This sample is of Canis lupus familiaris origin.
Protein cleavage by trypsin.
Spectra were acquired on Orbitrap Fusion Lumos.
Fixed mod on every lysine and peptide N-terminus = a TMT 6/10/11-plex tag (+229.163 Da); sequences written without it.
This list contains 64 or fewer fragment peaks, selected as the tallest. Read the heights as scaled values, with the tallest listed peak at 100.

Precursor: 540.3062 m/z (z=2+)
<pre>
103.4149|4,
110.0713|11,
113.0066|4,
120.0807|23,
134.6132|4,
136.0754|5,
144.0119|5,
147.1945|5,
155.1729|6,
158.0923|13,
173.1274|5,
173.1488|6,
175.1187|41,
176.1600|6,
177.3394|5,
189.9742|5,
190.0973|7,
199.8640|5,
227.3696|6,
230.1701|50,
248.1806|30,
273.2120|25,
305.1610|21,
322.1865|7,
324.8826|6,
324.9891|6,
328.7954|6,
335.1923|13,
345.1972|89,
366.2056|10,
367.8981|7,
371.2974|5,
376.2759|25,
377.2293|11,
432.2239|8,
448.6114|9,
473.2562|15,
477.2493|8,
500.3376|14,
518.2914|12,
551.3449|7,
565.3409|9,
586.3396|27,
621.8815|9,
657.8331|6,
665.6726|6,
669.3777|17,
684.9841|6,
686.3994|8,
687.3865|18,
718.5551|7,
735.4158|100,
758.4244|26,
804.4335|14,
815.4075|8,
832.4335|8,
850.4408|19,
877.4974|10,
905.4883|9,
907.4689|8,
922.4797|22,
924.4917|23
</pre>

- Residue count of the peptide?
  A total of 8 residues.

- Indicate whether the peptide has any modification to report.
  No, none.

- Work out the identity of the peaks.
  175.1187 y1 | 322.1865 y2 | 735.4158 y7 | 345.1972 b1 | 473.2562 b3 | 586.3396 b4 | 687.3865 b5 | 758.4244 b6 | 905.4883 b7 | 158.0923 y1-NH3 | 305.1610 y2-NH3 | 477.2493 y4-NH3 | 669.3777 b5-H2O | 877.4974 a7 | 120.0807 imm(F) | 230.1701 tag ion

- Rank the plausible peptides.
    DGALTAFR | near certain, 99%